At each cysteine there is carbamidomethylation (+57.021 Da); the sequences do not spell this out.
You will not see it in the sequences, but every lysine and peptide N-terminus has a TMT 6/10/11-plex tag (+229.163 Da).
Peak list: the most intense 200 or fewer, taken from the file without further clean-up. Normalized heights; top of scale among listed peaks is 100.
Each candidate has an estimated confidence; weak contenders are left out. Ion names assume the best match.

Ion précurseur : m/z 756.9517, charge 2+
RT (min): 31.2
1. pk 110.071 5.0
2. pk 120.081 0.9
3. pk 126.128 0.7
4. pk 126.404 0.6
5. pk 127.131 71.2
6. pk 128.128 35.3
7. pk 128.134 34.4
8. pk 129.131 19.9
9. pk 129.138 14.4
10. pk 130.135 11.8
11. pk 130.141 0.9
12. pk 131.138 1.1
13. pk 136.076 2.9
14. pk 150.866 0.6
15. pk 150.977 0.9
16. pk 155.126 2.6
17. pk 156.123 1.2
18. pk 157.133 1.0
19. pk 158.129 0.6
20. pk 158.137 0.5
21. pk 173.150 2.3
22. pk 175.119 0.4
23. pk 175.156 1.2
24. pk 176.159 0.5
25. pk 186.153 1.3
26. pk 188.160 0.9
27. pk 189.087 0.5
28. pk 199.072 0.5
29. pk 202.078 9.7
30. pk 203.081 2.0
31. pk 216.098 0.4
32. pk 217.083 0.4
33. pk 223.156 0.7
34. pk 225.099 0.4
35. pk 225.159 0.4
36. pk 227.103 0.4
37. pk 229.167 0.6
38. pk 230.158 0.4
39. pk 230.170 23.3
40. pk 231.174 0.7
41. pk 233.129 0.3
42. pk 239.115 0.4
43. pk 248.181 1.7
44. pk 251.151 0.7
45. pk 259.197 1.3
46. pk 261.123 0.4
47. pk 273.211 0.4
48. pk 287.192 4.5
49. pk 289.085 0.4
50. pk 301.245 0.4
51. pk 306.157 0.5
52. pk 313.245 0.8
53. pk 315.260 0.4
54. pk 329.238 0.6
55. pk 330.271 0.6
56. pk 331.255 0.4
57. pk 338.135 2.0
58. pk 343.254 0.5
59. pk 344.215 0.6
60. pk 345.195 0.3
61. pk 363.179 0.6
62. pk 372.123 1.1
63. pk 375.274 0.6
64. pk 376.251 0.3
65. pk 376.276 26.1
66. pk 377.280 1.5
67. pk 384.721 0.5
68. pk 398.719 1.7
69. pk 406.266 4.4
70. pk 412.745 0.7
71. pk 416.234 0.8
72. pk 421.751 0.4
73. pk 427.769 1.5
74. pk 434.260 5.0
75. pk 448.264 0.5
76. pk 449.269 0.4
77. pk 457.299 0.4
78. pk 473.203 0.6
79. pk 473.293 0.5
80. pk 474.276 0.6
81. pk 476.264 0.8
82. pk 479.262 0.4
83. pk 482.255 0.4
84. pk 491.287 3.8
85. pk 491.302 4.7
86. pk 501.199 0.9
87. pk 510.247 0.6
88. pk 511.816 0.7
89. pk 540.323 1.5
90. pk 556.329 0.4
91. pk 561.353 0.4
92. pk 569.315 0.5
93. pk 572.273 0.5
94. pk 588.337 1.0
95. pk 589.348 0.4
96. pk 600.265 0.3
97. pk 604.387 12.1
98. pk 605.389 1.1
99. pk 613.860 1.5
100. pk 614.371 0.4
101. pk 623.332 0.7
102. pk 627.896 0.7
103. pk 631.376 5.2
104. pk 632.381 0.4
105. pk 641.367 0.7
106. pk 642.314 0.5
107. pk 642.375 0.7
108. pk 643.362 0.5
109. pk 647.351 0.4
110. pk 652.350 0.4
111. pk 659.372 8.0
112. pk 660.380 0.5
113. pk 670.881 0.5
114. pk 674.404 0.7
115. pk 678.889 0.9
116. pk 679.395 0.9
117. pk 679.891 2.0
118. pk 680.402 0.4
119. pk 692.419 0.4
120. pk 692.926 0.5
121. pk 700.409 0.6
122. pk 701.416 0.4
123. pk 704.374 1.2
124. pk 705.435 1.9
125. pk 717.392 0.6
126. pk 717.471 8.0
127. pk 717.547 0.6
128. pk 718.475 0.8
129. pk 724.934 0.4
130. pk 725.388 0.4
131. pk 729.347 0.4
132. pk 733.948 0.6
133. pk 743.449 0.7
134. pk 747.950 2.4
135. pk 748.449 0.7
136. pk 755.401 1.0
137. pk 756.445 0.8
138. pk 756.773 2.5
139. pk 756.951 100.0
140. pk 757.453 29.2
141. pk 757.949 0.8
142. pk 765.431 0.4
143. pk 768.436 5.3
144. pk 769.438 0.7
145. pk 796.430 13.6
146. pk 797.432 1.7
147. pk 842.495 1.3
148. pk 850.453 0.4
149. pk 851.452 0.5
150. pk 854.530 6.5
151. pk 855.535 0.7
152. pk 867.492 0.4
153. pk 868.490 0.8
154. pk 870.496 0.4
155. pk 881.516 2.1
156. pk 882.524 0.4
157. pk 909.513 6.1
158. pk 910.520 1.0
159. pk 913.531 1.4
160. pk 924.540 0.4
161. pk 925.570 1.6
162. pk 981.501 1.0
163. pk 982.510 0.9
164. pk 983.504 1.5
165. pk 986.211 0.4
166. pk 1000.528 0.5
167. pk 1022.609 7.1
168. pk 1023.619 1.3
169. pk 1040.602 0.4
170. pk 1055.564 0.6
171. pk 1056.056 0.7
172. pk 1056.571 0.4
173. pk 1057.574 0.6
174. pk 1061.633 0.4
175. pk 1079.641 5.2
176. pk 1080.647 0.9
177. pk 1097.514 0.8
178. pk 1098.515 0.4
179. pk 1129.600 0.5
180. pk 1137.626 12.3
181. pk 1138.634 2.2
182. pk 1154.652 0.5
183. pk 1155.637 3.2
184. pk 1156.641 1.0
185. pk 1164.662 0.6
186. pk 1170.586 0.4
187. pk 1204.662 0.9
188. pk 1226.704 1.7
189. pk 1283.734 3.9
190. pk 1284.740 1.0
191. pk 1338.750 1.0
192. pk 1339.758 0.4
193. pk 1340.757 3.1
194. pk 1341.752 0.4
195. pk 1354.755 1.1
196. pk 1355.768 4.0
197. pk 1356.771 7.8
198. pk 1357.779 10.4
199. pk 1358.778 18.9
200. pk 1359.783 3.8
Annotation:
376.276: y1 +K
491.302: y2 +D
604.387: y3 +L
717.471: y4 +I
854.530: y5 +H
427.769: y5 2+
925.570: y6 +A
511.816: y7 2+ +P
1079.641: y8 +G
540.323: y8 2+
1226.704: y9 +F
613.860: y9 2+
287.192: b1 +G
434.260: b2 +F
588.337: b4 +GP
659.372: b5 +A
796.430: b6 +H
398.719: b6 2+
909.513: b7 +I
1137.626: b9 +LD
569.315: b9 2+
473.293: y2-H2O
474.276: y2-NH3
1061.633: y8-H2O
641.367: b5-H2O
259.197: a1
406.266: a2
631.376: a5
768.436: a6
881.516: a7
747.950: precursor-H2O 2+
756.951: precursor 2+
223.156: int(HI-CO)
251.151: int(HI)
306.157: int(PAH)
363.179: int(GPAH)
479.262: int(HILD)
647.351: int(PAHILD)
110.071: Imm-H
120.081: Imm-F
230.170: intact tag
126.128: reporter ion
127.131: reporter ion
128.128: reporter ion
128.134: reporter ion
129.131: reporter ion
129.138: reporter ion
130.135: reporter ion
130.141: reporter ion
131.138: reporter ion
231.174: intact tag M+1
377.280: y1 M+1
605.389: y3 M+1
632.381: a5 M+1
660.380: b5 M+1
718.475: y4 M+1
748.449: precursor-H2O 2+ M+1
757.453: precursor 2+ M+1
757.949: precursor 2+ M+2
769.438: a6 M+1
797.432: b6 M+1
855.535: y5 M+1
882.524: a7 M+1
910.520: b7 M+1
1080.647: y8 M+1
1138.634: b9 M+1
Possible sequences:
  GFGPAHILDK (confidence 50%)
  GFGPAHIIDK (confidence 50%)

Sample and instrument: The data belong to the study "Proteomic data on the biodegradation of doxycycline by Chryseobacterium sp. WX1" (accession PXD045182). The sample was obtained from Chryseobacterium sp. P567. Conditions of this sample: strain: WX1; material: cells; time: 24 h; medium: doxycycline degradation medium. Digestion protease: trypsin. The instrument was Orbitrap Exploris 480, and the fragmentation method was HCD.